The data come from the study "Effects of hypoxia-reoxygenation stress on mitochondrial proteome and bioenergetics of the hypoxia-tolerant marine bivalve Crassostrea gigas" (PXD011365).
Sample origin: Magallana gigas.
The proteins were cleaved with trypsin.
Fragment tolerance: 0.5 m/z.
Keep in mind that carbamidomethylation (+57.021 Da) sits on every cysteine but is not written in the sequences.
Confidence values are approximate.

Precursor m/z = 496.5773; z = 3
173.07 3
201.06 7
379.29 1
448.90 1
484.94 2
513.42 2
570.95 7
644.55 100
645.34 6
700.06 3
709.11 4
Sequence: AEFDEFEKLFGR
Match confidence: confident
Elemental formula: C69H98N16O21 | Mass error: +0.6 ppm | Intensity explained: 93% | Bonds covered: 5 of 11 | Measured neutral mass: 1486.710 Da
Fragment ions: y10++ = 644.55; y9++ = 570.95; b2 = 201.06; y11++ = 709.11; a2 = 173.07; y11-H2O++ = 700.06; y8++ = 513.42; y3 = 379.29